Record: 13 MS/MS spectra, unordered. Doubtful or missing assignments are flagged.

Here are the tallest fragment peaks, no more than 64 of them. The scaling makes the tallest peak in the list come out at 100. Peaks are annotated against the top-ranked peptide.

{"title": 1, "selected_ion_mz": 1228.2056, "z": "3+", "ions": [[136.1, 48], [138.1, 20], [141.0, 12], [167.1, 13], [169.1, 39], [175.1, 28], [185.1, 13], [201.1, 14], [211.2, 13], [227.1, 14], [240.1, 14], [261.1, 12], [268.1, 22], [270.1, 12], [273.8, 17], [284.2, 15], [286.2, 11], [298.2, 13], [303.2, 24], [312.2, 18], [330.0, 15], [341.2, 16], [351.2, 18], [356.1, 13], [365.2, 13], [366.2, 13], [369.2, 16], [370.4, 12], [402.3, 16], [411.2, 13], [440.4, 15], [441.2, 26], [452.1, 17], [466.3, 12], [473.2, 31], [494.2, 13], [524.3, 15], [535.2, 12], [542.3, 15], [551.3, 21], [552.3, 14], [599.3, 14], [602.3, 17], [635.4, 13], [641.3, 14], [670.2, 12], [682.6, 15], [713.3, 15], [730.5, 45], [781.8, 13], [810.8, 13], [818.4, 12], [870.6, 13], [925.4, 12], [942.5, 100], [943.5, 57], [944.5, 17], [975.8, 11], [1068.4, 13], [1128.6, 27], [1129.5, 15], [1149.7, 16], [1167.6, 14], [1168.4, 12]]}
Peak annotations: none
Ranking: no confident match
Measured neutral mass: 3681.595 Da

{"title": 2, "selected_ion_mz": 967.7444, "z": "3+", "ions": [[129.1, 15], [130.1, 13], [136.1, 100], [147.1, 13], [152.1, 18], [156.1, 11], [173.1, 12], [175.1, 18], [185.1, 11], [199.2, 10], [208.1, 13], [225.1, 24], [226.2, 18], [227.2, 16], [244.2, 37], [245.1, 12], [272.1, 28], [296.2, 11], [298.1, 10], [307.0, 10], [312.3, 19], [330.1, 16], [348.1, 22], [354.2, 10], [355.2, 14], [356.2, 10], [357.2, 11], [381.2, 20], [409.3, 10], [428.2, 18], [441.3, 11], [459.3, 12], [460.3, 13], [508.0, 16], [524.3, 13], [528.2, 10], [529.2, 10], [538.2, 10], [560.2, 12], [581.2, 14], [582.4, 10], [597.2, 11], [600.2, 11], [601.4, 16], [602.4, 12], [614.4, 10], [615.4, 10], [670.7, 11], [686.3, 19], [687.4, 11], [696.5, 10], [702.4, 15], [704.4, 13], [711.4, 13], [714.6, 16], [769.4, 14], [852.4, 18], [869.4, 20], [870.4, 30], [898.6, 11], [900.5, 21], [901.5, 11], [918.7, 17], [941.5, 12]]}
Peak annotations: none
Ranking: not identified
Measured neutral mass: 2900.211 Da

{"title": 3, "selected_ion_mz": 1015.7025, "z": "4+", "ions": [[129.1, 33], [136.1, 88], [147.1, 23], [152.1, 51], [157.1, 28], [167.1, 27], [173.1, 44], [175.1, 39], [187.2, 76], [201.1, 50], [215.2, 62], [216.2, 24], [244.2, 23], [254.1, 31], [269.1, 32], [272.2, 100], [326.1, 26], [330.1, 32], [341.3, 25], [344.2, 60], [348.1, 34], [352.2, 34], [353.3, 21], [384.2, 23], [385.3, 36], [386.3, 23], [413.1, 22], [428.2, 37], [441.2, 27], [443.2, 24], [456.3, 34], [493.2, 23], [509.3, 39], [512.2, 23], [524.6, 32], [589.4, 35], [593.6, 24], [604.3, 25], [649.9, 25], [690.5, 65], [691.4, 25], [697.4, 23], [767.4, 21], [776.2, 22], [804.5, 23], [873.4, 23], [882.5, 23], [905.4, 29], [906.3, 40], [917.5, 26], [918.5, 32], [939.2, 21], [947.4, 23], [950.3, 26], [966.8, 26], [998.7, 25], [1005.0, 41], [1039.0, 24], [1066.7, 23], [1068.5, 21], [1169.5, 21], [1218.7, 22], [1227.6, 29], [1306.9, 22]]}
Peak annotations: none
Ranking: none found
Measured neutral mass: 4058.781 Da

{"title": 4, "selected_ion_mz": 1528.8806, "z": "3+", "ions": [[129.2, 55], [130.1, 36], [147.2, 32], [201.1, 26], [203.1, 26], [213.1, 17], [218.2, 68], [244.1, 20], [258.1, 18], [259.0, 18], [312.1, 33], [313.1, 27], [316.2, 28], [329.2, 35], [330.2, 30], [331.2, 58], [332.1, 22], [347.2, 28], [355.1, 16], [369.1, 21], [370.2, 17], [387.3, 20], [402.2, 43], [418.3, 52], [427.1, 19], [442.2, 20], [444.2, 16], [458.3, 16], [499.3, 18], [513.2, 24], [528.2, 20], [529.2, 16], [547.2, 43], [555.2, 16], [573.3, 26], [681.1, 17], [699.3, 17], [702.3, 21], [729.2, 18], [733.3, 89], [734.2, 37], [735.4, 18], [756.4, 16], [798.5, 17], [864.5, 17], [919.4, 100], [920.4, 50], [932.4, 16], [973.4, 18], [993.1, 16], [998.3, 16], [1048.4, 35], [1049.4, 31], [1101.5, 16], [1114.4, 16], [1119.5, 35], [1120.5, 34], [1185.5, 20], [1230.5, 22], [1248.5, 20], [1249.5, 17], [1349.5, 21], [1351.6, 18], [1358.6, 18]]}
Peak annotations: none
Ranking: unidentified
Measured neutral mass: 4583.620 Da

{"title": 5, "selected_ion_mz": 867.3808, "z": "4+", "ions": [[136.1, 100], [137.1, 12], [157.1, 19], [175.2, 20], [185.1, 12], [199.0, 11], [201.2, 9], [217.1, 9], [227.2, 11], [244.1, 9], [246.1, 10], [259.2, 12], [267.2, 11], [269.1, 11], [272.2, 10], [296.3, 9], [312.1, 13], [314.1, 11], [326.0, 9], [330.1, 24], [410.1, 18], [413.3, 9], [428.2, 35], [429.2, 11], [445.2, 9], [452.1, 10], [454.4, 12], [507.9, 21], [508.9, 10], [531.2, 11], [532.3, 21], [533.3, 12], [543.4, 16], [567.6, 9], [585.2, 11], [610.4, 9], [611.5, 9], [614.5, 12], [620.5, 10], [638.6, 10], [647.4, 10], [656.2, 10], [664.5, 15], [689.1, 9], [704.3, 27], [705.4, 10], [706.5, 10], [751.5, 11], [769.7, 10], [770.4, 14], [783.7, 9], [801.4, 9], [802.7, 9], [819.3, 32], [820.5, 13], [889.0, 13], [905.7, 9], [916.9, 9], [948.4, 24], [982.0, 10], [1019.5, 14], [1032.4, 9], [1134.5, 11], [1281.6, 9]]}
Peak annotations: none
Ranking: not identified
Measured neutral mass: 3465.494 Da

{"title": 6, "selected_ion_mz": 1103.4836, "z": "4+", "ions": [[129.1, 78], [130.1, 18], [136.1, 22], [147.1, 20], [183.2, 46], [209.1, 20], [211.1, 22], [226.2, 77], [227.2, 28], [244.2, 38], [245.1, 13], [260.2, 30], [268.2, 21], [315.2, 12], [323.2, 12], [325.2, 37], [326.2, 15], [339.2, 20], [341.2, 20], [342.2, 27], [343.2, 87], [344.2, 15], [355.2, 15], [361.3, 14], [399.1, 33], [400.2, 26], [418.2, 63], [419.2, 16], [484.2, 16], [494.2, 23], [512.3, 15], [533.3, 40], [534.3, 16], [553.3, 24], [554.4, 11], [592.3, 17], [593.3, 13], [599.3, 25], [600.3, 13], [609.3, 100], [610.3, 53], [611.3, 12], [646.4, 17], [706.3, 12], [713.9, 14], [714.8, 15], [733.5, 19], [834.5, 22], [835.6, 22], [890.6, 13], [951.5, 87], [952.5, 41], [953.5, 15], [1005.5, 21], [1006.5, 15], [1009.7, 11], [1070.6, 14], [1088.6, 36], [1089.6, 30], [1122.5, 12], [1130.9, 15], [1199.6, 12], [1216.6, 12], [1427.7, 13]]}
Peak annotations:
- y1, 147.1
- y2, 260.2
- y3, 361.3
- y4, 418.2
- y5, 533.3
- y6, 646.4
- y7, 733.5
- y8, 834.5
- y13, 1427.7
- b2, 244.2
- b3, 343.2
- b5, 553.3
- b9, 951.5
- y1-H2O, 129.1
- y11-H3PO4, 1088.6
- y14-H3PO4++, 713.9
- b2-H2O, 226.2
- b3-H2O, 325.2
- b6-H2O, 592.3
- a3, 315.2
- y12-H3PO4 or b22-H3PO4++, 1216.6
- immonium Y, 136.1
- y4 iso1, 419.2
- y5 iso1, 534.3
- b5 iso1, 554.4
- b9 iso1, 952.5
- y11-H3PO4 iso1, 1089.6
Ranking:
1. KDVPLGPEDPKEEDGSFDYS(+79.97)DEDNKPLQGS(+79.97)QTSLDGTIK (prob. 0.35)
2. KDVPLGPEDPKEEDGS(+79.97)FDYSDEDNKPLQGS(+79.97)QTSLDGTIK (prob. 0.30)
3. KDVPLGPEDPKEEDGSFDY(+79.97)SDEDNKPLQGS(+79.97)QTSLDGTIK (prob. 0.10)
4. KDVPLGPEDPKEEDGS(+79.97)FDYS(+79.97)DEDNKPLQGSQTSLDGTIK (prob. 0.10)
Measured neutral mass: 4409.905 Da

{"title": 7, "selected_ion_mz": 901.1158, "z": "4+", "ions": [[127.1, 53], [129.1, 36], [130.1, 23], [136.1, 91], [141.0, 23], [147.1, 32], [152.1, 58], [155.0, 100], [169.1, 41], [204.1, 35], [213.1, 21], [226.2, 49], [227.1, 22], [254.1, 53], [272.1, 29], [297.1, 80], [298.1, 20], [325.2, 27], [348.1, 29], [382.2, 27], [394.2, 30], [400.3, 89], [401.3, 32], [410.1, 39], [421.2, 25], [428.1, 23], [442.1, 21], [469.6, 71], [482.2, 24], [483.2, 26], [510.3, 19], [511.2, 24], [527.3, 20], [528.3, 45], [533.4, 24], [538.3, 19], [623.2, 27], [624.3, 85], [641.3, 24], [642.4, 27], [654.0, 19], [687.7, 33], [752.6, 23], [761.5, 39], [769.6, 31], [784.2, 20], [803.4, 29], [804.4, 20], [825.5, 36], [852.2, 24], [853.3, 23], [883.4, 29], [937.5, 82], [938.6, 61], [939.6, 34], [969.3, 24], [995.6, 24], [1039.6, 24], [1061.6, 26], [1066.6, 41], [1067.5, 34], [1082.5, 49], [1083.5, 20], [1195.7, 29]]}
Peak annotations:
- y1, 147.1
- y2, 204.1
- y3++, 152.1
- y4, 400.3
- y5, 528.3
- y7, 769.6
- y9, 937.5
- b2, 155.0
- b3, 254.1
- b4, 325.2
- b6, 483.2
- b9, 784.2
- y1-H2O, 129.1
- y5-H2O, 510.3
- a2, 127.1
- a3, 226.2
- b5 or y4-H2O, 382.2
- y6 or a8, 641.3
- y4 iso1, 401.3
- y9 iso1, 938.6
Ranking:
1. GPVAGTGEDSESS(+79.97)SKEES(+79.97)DSEEET(+79.97)PAQIKPVGK (prob. 0.05)
2. GPVAGTGEDSESS(+79.97)SKEESDS(+79.97)EEET(+79.97)PAQIKPVGK (prob. 0.05)
3. GPVAGTGEDSES(+79.97)SSKEES(+79.97)DSEEET(+79.97)PAQIKPVGK (prob. 0.05)
4. GPVAGTGEDSES(+79.97)SSKEESDS(+79.97)EEET(+79.97)PAQIKPVGK (prob. 0.05)
Measured neutral mass: 3600.434 Da

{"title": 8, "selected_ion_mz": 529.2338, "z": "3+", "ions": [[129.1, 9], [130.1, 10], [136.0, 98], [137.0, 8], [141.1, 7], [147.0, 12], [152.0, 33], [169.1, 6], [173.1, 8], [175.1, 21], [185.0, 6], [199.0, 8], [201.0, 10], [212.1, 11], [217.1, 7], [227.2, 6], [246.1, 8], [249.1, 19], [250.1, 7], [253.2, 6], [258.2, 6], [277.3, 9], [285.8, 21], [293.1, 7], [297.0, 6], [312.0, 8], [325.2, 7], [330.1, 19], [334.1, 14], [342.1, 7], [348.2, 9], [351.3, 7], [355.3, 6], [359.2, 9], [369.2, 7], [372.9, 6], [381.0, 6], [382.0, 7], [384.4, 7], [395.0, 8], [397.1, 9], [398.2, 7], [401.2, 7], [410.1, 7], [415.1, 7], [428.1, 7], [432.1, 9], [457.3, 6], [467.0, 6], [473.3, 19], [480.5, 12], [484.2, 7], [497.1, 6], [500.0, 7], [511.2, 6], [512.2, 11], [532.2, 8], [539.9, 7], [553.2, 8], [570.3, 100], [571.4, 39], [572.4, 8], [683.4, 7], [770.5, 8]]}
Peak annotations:
- y1, 175.1
- y2, 246.1
- y3, 359.2
- y4, 473.3
- y5, 570.3
- y5++, 285.8
- y6, 683.4
- y7, 770.5
- b3, 369.2
- y5-NH3, 553.2
- b5-H3PO4, 415.1
- y5 iso1, 571.4
Ranking:
1. NS(+79.97)SGSSESSLPNLAR (prob. 0.30)
2. NSSGS(+79.97)SESSLPNLAR (prob. 0.20)
3. NSSGSSES(+79.97)SLPNLAR (prob. 0.20)
4. NSSGSS(+79.97)ESSLPNLAR (prob. 0.15)
Measured neutral mass: 1584.680 Da

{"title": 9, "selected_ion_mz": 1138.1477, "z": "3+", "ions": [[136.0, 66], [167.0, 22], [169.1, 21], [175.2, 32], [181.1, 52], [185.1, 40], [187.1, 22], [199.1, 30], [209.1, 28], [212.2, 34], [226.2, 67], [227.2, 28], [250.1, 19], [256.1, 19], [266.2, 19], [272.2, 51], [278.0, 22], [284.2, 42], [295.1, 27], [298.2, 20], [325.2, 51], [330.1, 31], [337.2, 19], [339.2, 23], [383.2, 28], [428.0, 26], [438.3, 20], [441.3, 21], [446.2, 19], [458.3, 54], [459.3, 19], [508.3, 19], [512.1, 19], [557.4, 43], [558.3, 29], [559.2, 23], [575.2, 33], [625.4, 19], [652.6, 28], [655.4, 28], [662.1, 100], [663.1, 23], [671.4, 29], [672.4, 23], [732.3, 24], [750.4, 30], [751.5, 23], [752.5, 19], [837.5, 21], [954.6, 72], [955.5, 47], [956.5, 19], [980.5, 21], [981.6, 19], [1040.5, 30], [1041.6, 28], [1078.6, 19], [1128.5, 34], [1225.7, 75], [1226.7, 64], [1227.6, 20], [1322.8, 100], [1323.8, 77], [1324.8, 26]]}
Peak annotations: none
Ranking: none found
Measured neutral mass: 3411.421 Da

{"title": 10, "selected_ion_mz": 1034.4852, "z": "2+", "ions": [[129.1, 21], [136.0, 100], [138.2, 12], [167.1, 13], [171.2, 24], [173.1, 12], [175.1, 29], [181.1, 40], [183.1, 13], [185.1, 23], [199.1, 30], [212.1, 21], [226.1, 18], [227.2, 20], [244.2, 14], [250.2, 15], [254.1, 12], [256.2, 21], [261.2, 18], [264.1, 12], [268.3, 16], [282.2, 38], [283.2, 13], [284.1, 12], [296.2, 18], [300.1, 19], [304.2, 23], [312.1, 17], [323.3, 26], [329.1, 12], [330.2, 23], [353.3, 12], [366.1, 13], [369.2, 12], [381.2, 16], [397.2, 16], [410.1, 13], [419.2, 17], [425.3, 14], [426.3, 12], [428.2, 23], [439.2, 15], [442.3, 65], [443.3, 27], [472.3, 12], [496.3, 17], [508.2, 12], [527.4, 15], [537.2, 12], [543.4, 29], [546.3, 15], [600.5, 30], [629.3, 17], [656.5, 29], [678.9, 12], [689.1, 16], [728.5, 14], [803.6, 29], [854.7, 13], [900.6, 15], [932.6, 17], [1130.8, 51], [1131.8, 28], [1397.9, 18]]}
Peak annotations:
- y4, 442.3
- y5, 543.4
- y6, 656.5
- y7, 803.6
- y8, 932.6
- y10, 1130.8
- b5, 472.3
- y4-NH3, 425.3
- y11-H3PO4++, 600.5
- y13-H3PO4, 1397.9
- b2-H2O, 185.1
- b3-H2O, 256.2
- b4-H2O, 353.3
- y1 or a2, 175.1
- y4 iso1, 443.3
- y10 iso1, 1131.8
Ranking:
1. DSAPTTPTS(+79.97)PTEFLTPGLR (prob. 0.70)
2. DSAPTT(+79.97)PTSPTEFLTPGLR (prob. 0.20)
3. DSAPTTPT(+79.97)SPTEFLTPGLR (prob. 0.05)
Measured neutral mass: 2066.956 Da

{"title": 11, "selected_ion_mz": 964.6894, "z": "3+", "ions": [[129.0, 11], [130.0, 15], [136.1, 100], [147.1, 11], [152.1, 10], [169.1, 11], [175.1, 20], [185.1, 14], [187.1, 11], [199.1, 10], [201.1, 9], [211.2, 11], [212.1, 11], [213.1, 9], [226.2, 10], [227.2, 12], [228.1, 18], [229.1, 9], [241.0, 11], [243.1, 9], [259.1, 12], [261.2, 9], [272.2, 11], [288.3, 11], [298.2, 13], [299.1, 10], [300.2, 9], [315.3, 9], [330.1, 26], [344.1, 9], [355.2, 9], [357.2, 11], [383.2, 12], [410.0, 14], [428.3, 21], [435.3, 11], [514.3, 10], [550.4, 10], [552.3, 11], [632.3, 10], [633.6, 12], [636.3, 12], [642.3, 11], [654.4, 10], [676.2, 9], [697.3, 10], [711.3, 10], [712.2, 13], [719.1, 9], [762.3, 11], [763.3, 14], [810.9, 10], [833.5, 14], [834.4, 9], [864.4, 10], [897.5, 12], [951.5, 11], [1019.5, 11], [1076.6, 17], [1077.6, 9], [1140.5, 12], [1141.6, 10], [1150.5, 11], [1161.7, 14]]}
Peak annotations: none
Ranking: no reliable match
Measured neutral mass: 2891.046 Da

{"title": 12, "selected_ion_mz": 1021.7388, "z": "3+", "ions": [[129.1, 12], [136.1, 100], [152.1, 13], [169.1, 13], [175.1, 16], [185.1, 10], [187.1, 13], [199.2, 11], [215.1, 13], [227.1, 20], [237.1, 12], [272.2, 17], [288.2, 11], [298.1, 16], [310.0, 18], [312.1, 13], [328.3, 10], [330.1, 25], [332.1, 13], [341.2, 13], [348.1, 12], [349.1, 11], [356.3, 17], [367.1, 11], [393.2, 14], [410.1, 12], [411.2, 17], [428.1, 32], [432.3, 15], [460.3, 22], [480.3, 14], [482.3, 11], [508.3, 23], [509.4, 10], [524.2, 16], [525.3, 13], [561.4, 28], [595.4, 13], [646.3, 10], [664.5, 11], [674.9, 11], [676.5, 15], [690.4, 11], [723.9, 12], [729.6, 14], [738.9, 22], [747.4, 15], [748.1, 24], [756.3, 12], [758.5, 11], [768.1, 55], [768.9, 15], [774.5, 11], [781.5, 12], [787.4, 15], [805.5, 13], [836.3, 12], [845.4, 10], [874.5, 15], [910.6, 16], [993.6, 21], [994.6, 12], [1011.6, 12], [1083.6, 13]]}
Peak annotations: none
Ranking: no confident match
Measured neutral mass: 3062.195 Da

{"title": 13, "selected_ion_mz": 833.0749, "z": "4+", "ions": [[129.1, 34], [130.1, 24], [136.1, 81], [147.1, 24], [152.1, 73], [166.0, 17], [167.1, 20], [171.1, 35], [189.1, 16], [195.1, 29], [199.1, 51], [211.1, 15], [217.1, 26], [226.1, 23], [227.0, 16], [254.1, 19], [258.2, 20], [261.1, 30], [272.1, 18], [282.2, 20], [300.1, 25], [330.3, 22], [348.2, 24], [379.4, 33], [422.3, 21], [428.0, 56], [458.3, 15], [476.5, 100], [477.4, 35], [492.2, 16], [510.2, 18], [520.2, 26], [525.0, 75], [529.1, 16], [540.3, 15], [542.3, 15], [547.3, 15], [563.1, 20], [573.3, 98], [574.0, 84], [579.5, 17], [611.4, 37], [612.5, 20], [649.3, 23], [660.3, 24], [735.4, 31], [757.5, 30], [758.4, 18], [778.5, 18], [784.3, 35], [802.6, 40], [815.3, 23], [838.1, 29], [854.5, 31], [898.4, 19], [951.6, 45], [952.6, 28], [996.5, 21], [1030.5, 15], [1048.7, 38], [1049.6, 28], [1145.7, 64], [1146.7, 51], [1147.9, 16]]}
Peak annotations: none
Ranking: unidentified
Measured neutral mass: 3328.270 Da

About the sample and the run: The sample comes from Mus musculus. The spectra were recorded on Orbitrap Fusion Lumos. Fragment m/z values are accurate only to about 0.5.